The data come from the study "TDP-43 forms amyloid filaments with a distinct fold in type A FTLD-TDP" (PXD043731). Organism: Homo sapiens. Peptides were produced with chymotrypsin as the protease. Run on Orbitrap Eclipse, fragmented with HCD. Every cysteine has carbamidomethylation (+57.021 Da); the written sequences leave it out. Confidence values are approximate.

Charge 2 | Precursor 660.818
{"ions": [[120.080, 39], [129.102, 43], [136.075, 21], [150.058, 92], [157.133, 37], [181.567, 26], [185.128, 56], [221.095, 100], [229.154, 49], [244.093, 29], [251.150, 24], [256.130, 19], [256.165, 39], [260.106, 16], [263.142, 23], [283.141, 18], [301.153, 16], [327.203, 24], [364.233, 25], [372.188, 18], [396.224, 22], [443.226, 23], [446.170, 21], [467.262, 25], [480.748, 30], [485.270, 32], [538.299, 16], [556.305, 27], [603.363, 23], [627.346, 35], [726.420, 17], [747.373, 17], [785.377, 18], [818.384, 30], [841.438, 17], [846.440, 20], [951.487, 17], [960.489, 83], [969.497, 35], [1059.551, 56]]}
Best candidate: ALAASAAAVDAGMAM [very strong]
PTMs: none
Molecular formula: C54H93N15O19S2
Calculated mass: 1319.6214 Da
Bonds covered: 11 of 14
Taxon: Homo sapiens
Peptide ends: one end was not made by the enzyme
Ions assigned: y1 at 150.06; a2 at 157.13; b2 at 185.13; y2 at 221.10; internal DAG at 244.09; b3 at 256.17; internal AGM at 260.11; internal AASA at 301.15; b4 at 327.20; b5-H2O at 396.22; b6-H2O at 467.26; b6 at 485.27; b7-H2O at 538.30; b7 at 556.31; b8 at 627.35; b9 at 726.42; b10 at 841.44; b12-H2O at 951.49; b12 at 969.50